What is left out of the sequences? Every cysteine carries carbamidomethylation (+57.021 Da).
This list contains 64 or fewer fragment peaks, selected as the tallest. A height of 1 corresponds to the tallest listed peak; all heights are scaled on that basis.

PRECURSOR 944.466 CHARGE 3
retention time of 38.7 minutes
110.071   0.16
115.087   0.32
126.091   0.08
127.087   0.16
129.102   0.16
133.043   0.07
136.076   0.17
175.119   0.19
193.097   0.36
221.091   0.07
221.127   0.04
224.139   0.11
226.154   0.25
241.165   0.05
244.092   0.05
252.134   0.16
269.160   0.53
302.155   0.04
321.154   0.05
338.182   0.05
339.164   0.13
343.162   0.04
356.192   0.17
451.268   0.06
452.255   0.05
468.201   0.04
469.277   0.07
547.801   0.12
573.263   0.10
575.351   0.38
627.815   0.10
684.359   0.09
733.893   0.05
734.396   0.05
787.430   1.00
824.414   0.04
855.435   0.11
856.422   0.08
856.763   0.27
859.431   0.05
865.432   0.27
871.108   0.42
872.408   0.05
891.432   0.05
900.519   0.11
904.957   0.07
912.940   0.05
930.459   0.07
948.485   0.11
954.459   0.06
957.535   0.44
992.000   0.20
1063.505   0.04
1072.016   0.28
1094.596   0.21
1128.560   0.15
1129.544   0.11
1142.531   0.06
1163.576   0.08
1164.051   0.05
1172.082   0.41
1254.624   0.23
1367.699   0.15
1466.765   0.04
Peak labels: [(175.119, "y1"), (575.351, "y5"), (787.430, "y7"), (900.519, "y8"), (957.535, "y9"), (1094.596, "y10"), (547.801, "y10 2+"), (1254.624, "y11"), (627.815, "y11 2+"), (1367.699, "y12"), (684.359, "y12 2+"), (1466.765, "y13"), (733.893, "y13 2+"), (855.435, "y15 2+"), (948.485, "y17 2+"), (992.000, "y18 2+"), (1072.016, "y19 2+"), (1128.560, "y20 2+"), (1172.082, "y21 2+"), (221.091, "b2"), (1063.505, "y19-NH3 2+"), (193.097, "a2"), (244.092, "NE internal"), (343.162, "VNE internal"), (468.201, "ICHG internal"), (110.071, "H immonium"), (126.091, "K(ac)-NH3 immonium"), (133.043, "C(cam) immonium"), (136.076, "Y immonium"), (734.396, "y13 2+ M+1")]
Peptide: GYPK(ac)SLCSSVNEVICHGIPDSTVLR isolated at M+1 [99%]
PTMs: acetylation on K4; Formula: C121H196N34O40S2; Theoretical neutral mass: 2829.3790 Da; Explained intensity: 56%; Precursor neutral mass: 2830.376 Da (M+1 peak); Residues whose order the peaks leave open: G1-Y2, P3-K4, S9-V10, N11-E12, P19-D20, S21-L24

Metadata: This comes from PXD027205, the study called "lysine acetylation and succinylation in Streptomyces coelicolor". The sample derives from Streptomyces coelicolor. Sample details: strain: M145; material: mycelium cells; medium: TSB with 50 mM glucose; time: log phase, 2 days. Digestion of the proteins employed trypsin. Peptides were fragmented with HCD and the spectra were recorded on Q Exactive HF-X.